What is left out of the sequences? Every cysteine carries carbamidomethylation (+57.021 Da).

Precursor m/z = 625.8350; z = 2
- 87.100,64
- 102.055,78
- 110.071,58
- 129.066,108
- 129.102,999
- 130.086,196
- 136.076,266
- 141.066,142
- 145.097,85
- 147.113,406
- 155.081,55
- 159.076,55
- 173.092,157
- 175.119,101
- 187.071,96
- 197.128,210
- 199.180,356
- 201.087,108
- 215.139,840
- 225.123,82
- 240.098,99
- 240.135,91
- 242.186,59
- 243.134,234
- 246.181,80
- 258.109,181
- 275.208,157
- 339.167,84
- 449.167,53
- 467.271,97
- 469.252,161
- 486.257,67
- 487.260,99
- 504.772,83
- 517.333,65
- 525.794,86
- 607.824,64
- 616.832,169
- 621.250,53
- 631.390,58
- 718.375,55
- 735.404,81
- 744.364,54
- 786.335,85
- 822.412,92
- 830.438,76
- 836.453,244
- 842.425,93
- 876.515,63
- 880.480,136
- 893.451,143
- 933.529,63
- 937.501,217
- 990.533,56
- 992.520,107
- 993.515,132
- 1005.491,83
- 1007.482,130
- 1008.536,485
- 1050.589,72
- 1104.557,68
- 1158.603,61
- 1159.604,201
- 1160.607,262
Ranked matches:
- GE(me)GLDKEVYVK | fairly confident, 90%
PTMs: methylation on E2
Precursor mass error: +0.0 ppm
Intensity explained: 35%
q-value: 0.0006
Observed mass: 1249.655 Da
Peak labels:
- 87.100,64 (?)
- 102.055,78 (immonium E)
- 110.071,58 (?)
- 129.066,108 (?)
- 129.102,999 (y1-H2O)
- 130.086,196 (y1-NH3)
- 136.076,266 (immonium Y)
- 141.066,142 (?)
- 145.097,85 (?)
- 147.113,406 (y1)
- 155.081,55 (?)
- 159.076,55 (?)
- 173.092,157 (a2)
- 175.119,101 (?)
- 187.071,96 (?)
- 197.128,210 (?)
- 199.180,356 (?)
- 201.087,108 (b2)
- 215.139,840 (?)
- 225.123,82 (?)
- 240.098,99 (b3-H2O)
- 240.135,91 (?)
- 242.186,59 (?)
- 243.134,234 (?)
- 246.181,80 (y2)
- 258.109,181 (b3)
- 275.208,157 (?)
- 339.167,84 (?)
- 449.167,53 (?)
- 467.271,97 (?)
- 469.252,161 (?)
- 486.257,67 (internal-LDKE)
- 487.260,99 (?)
- 504.772,83 (?)
- 517.333,65 (?)
- 525.794,86 (y9++)
- 607.824,64 (?)
- 616.832,169 (p-H2O++)
- 621.250,53 (?)
- 631.390,58 (?)
- 718.375,55 (?)
- 735.404,81 (?)
- 744.364,54 (?)
- 786.335,85 (?)
- 822.412,92 (?)
- 830.438,76 (?)
- 836.453,244 (?)
- 842.425,93 (b8)
- 876.515,63 (?)
- 880.480,136 (y7)
- 893.451,143 (?)
- 933.529,63 (?)
- 937.501,217 (?)
- 990.533,56 (?)
- 992.520,107 (?)
- 993.515,132 (?)
- 1005.491,83 (b9)
- 1007.482,130 (?)
- 1008.536,485 (?)
- 1050.589,72 (y9)
- 1104.557,68 (b10)
- 1158.603,61 (?)
- 1159.604,201 (?)
- 1160.607,262 (?)

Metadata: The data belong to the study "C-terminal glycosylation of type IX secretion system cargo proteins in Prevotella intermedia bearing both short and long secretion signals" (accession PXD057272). The sample originates from Prevotella intermedia ATCC 25611 = DSM 20706. Recorded for this sample: strain: ATCC 25611; medium: brain-heart infusion and tryptic soy broth with hemin, vitamin K and cysteine; time: 24 h growth. Cleavage enzyme: trypsin. For these measurements the instrument was Orbitrap Fusion Lumos.